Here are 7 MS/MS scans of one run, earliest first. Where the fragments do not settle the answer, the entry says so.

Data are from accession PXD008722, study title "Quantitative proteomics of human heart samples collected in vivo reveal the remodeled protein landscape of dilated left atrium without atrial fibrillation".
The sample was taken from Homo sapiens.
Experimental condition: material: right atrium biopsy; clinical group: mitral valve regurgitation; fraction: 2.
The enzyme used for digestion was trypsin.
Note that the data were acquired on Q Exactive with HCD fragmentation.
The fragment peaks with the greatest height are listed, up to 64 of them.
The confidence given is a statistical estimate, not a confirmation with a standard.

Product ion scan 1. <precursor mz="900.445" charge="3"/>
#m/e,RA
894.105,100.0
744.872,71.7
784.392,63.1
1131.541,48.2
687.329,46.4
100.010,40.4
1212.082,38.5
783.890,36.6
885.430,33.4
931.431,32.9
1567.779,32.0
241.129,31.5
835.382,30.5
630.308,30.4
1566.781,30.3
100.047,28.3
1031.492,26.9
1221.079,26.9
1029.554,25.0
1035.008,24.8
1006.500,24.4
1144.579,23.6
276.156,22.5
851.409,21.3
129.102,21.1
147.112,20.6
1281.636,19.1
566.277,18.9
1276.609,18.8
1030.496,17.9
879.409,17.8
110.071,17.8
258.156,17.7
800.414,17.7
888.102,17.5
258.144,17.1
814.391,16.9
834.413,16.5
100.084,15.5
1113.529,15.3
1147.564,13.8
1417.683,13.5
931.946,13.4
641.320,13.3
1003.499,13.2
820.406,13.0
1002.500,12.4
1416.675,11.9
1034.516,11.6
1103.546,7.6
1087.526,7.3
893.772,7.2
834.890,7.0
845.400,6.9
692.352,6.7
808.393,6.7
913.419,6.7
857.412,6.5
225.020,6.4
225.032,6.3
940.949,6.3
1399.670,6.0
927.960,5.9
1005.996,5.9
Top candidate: TRPESIC[Carbamidomethyl]SVTPSTHDKTLGPGAEEK picked at isotope +2
Assignment confidence: very strong, 99%
Molecular formula: C112H185N33O42S
Calculated mass: 2696.3076 Da
Source protein: Pleckstrin homology domain-containing family A member 5 (PLEKHA5, Q9HAU0)
Measured neutral mass: 2698.313 Da (M+2 peak)
Assigned peaks:
* 147.112 = y1
* 276.156 = y2
* 630.308 = y6
* 687.329 = y7
* 800.414 = y8
* 1029.554 = y10
* 1144.579 = y11
* 1281.636 = y12
* 641.320 = y12++
* 1566.781 = y15
* 783.890 = y15++
* 834.413 = y16++
* 258.156 = b2
* 931.431 = b8
* 1030.496 = b9
* 1131.541 = b10
* 566.277 = b10++
* 1416.675 = b13
* 834.890 = b15++
* 1005.996 = b18++
* 1034.516 = b19++
* 129.102 = y1-H2O
* 258.144 = y2-H2O
* 1212.082 = y23-NH3++
* 241.129 = b2-NH3
* 913.419 = b8-H2O
* 1113.529 = b10-H2O
* 940.949 = b17-NH3++
* 1002.500 = a9
* 1103.546 = a10
* 893.772 = precursor-H2O+++
* 894.105 = precursor-NH3+++
* 110.071 = imm(H)
* 784.392 = y15++ isotope
* 1003.499 = a9 isotope
* 1006.500 = b18++ isotope
* 1031.492 = b9 isotope
* 1417.683 = b13 isotope
* 1567.779 = y15 isotope

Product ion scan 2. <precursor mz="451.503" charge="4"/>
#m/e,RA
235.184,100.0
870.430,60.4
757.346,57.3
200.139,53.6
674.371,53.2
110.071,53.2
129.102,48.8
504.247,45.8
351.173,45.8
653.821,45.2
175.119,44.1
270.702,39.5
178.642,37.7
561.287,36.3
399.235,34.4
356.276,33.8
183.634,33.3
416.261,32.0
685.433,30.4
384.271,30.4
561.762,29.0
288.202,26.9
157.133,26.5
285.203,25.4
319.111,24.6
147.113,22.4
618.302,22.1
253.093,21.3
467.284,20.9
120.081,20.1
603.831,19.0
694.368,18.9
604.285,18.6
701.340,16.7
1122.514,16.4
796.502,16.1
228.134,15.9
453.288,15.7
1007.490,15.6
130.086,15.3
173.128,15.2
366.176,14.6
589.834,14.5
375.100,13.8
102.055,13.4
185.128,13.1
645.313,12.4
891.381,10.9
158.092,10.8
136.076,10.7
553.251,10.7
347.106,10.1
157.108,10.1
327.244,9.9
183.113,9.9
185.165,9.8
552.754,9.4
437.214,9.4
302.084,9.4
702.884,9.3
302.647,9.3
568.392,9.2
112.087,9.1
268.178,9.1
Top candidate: RKVLAIDHLN[Ammonia-loss]EDQLR
Assignment confidence: moderate, 70%
Measured neutral mass: 1801.983 Da
Assigned peaks:
* 175.119 = y1
* 288.202 = y2
* 416.261 = y3
* 757.346 = y6
* 870.430 = y7
* 1007.490 = y8
* 504.247 = y8++
* 1122.514 = y9
* 561.762 = y9++
* 618.302 = y10++
* 653.821 = y11++
* 285.203 = b2
* 384.271 = b3
* 568.392 = b5
* 796.502 = b7
* 467.284 = b8++
* 694.368 = b12++
* 157.108 = y1-H2O
* 158.092 = y1-NH3
* 399.235 = y3-NH3
* 552.754 = y9-H2O++
* 553.251 = y9-NH3++
* 645.313 = y11-NH3++
* 268.178 = b2-NH3
* 183.634 = b3-H2O++
* 356.276 = a3
* 157.133 = internal LA-CO
* 185.128 = internal LA
* 253.093 = internal DH
* 366.176 = internal IDH
* 437.214 = internal AIDH
* 102.055 = imm(E)
* 110.071 = imm(H)
* 112.087 = imm(R-NH3)

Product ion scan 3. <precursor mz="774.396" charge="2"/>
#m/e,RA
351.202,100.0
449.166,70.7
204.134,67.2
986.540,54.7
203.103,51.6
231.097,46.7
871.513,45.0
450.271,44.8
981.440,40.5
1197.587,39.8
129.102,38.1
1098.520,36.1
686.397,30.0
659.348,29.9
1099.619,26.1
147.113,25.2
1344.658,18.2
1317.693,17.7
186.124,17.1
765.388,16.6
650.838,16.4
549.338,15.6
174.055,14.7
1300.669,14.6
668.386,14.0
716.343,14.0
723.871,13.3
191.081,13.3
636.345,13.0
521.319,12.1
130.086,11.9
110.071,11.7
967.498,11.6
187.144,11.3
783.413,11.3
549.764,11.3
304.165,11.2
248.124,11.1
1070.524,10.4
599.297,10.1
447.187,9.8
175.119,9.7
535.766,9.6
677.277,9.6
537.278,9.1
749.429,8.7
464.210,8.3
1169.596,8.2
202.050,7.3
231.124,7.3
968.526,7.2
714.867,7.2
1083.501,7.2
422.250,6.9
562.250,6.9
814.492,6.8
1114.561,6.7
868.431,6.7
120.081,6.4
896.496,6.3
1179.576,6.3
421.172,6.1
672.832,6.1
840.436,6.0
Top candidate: TEW[Dioxidation]LDGKHVVFGK
Assignment confidence: strong, 90%
Molecular formula: C71H106N18O21
Calculated mass: 1546.7780 Da
Source protein: Peptidyl-prolyl cis-trans isomerase A (PPIA, P62937)
Measured neutral mass: 1546.777 Da
Assigned peaks:
* 147.113 = y1
* 204.134 = y2
* 351.202 = y3
* 450.271 = y4
* 549.338 = y5
* 686.397 = y6
* 814.492 = y7
* 871.513 = y8
* 986.540 = y9
* 1099.619 = y10
* 1317.693 = y11
* 659.348 = y11++
* 723.871 = y12++
* 231.097 = b2
* 449.166 = b3
* 562.250 = b4
* 677.277 = b5
* 1098.520 = b9
* 549.764 = b9++
* 1197.587 = b10
* 599.297 = b10++
* 1344.658 = b11
* 672.832 = b11++
* 129.102 = y1-H2O
* 130.086 = y1-NH3
* 186.124 = y2-H2O
* 968.526 = y9-H2O
* 1300.669 = y11-NH3
* 650.838 = y11-NH3++
* 714.867 = y12-H2O++
* 981.440 = b8-H2O
* 1179.576 = b10-H2O
* 203.103 = a2
* 421.172 = a3
* 1070.524 = a9
* 1169.596 = a10
* 765.388 = precursor-H2O++
* 304.165 = internal VFG
* 422.250 = internal GKHV
* 447.187 = internal W[Dioxidation]LD
* 110.071 = imm(H)
* 120.081 = imm(F)

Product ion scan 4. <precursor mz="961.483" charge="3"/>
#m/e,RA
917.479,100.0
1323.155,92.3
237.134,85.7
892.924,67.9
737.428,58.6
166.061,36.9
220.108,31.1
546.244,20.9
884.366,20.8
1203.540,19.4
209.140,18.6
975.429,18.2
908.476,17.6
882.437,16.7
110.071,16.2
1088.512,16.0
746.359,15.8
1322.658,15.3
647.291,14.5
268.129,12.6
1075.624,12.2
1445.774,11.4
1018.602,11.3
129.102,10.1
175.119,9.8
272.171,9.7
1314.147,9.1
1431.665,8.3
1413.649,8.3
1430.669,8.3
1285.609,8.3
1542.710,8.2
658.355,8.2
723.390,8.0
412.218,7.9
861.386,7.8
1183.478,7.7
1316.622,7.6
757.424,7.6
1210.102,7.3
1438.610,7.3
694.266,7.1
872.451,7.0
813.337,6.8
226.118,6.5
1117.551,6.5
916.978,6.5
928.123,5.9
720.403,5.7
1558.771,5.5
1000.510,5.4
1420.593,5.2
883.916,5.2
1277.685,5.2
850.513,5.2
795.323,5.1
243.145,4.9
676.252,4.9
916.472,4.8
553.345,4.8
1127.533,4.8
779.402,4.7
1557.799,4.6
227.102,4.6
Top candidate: VHPEGKFVVDVDKNIDINDVTPNC[Carbamidomethyl]R picked at isotope +2
Assignment confidence: moderate, 80%
Not ruled out: VHPEGKFVVDVDKN[Deamidated]IDINDVTPNC[Carbamidomethyl]R picked at isotope +1 (very weak, 20%)
Deamidation and a 13C precursor both add about 1 Da.
Source protein: 26S proteasome regulatory subunit 8 (PSMC5, P62195)
Measured neutral mass: 2881.427 Da (M+2 peak)
Assigned peaks (top candidate):
* 175.119 = y1
* 546.244 = y4
* 647.291 = y5
* 746.359 = y6
* 861.386 = y7
* 975.429 = y8
* 1088.512 = y9
* 1203.540 = y10
* 1316.622 = y11
* 1430.669 = y12
* 1558.771 = y13
* 237.134 = b2
* 1413.649 = y12-NH3
* 1314.147 = y23-NH3++
* 209.140 = a2
* 412.218 = internal PEGK
* 658.355 = internal PEGKFV
* 110.071 = imm(H)
* 1431.665 = y12 isotope

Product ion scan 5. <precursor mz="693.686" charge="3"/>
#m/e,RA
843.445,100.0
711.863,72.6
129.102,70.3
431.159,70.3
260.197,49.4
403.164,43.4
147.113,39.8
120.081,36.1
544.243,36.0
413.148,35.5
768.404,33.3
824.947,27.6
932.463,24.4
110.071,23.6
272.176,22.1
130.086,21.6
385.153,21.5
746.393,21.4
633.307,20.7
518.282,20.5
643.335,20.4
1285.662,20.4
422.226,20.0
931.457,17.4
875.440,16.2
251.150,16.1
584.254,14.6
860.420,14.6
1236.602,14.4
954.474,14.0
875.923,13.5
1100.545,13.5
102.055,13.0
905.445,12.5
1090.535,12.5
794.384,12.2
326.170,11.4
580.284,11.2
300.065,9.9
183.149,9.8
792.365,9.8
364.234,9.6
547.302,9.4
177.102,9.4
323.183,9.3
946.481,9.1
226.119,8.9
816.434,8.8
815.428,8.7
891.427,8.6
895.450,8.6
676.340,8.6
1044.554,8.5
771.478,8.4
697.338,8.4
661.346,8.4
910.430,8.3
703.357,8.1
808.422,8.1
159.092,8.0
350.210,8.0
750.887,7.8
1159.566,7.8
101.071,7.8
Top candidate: C[Pyro-carbamidomethyl]SSILLHGKEQPLDEELK
Assignment confidence: moderate, 70%
Measured neutral mass: 2078.036 Da
Assigned peaks:
* 147.113 = y1
* 260.197 = y2
* 518.282 = y4
* 633.307 = y5
* 746.393 = y6
* 843.445 = y7
* 422.226 = y7++
* 1100.545 = y9
* 1285.662 = y11
* 643.335 = y11++
* 711.863 = y12++
* 768.404 = y13++
* 824.947 = y14++
* 431.159 = b4
* 544.243 = b5
* 794.384 = b7
* 1236.602 = b11
* 910.430 = b16++
* 129.102 = y1-H2O
* 130.086 = y1-NH3
* 954.474 = y8-NH3
* 703.357 = y12-NH3++
* 816.434 = y14-NH3++
* 300.065 = b3-H2O
* 413.148 = b4-H2O
* 1090.535 = b10-H2O
* 403.164 = a4
* 226.119 = internal QP
* 251.150 = internal LH
* 323.183 = internal HGK
* 326.170 = internal PLD
* 364.234 = internal LLH
* 584.254 = internal PLDEE
* 697.338 = internal PLDEEL
* 101.071 = imm(Q)
* 102.055 = imm(E)
* 110.071 = imm(H)

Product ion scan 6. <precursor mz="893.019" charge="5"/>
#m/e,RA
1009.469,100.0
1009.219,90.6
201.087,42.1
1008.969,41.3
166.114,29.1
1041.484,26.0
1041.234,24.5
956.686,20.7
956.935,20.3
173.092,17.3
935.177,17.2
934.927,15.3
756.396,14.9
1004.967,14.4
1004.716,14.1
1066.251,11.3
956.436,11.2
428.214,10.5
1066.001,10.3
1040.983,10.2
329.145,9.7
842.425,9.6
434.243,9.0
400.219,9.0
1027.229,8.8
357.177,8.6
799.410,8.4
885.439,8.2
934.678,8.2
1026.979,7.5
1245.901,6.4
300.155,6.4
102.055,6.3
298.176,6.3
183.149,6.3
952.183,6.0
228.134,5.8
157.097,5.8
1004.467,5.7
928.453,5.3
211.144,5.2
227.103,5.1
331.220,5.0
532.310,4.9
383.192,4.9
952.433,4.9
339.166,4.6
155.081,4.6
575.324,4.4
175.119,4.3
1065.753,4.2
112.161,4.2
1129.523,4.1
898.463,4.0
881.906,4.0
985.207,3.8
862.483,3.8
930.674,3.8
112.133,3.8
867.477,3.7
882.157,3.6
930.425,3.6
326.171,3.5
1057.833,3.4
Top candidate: AEVGAPLSPDHSEEEEEEEEGLEEDEPRFTIIPNPLDRR picked at isotope +1
Assignment confidence: strong, 90%
Molecular formula: C189H291N51O74
Calculated mass: 4459.0575 Da
Source protein: Sarcoplasmic reticulum histidine-rich calcium-binding protein (HRC, P23327)
Measured neutral mass: 4460.059 Da (M+1 peak)
Assigned peaks:
* 175.119 = y1
* 331.220 = y2
* 166.114 = y2++
* 867.477 = y7
* 434.243 = y7++
* 532.310 = y13+++
* 862.483 = y14++
* 575.324 = y14+++
* 756.396 = y19+++
* 799.410 = y20+++
* 842.425 = y21+++
* 885.439 = y22+++
* 928.453 = y23+++
* 1129.523 = y28+++
* 1245.901 = y31+++
* 201.087 = b2
* 300.155 = b3
* 357.177 = b4
* 428.214 = b5
* 339.166 = b4-H2O
* 173.092 = a2
* 400.219 = a5
* 228.134 = internal VGA
* 298.176 = internal PLS
* 326.171 = internal PLD
* 102.055 = imm(E)

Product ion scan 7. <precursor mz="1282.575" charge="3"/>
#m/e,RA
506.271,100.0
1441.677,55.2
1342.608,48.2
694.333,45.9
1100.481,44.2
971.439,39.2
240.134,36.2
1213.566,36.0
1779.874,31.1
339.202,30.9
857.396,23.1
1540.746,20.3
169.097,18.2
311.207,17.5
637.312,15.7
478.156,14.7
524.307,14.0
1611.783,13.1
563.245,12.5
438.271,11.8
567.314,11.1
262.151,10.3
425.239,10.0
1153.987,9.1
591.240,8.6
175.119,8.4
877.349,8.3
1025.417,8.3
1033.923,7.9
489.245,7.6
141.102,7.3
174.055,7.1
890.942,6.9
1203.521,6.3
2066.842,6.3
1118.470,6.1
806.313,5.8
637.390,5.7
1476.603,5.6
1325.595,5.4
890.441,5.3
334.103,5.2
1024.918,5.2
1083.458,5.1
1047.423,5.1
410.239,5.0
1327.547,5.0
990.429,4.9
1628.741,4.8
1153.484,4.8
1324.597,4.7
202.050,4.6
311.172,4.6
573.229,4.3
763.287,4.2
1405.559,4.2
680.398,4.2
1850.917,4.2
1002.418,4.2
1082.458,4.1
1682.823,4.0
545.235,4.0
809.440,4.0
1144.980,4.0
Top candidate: GSDW[Dioxidation]LGDQDAIHYM[Oxidation]TEQAPAAVVELENYGMPFSR
Assignment confidence: strong, 85%
Molecular formula: C167H245N43O58S2
Calculated mass: 3844.6985 Da
Source protein: Succinate dehydrogenase [ubiquinone] flavoprotein subunit, mitochondrial (SDHA, P31040)
Measured neutral mass: 3844.703 Da
Assigned peaks:
* 175.119 = y1
* 262.151 = y2
* 506.271 = y4
* 637.312 = y5
* 694.333 = y6
* 857.396 = y7
* 971.439 = y8
* 1100.481 = y9
* 1213.566 = y10
* 1342.608 = y11
* 1441.677 = y12
* 1540.746 = y13
* 1611.783 = y14
* 1682.823 = y15
* 1779.874 = y16
* 890.441 = y16++
* 1850.917 = y17
* 478.156 = b4
* 591.240 = b5
* 763.287 = b7
* 1327.547 = b12
* 2066.842 = b18
* 1033.923 = b18++
* 1082.458 = b19++
* 1153.484 = b21++
* 489.245 = y4-NH3
* 1083.458 = y9-NH3
* 1324.597 = y11-H2O
* 573.229 = b5-H2O
* 1024.918 = b18-H2O++
* 1025.417 = b18-NH3++
* 1144.980 = b21-NH3++
* 563.245 = a5
* 141.102 = internal AP-CO
* 169.097 = internal AP
* 240.134 = internal APA
* 311.172 = internal APAA
* 334.103 = internal DW[Dioxidation]
* 339.202 = internal PAAV
* 438.271 = internal PAAVV
* 567.314 = internal PAAVVE
* 890.942 = y16++ isotope
* 1153.987 = b21++ isotope
* 1325.595 = y11-H2O isotope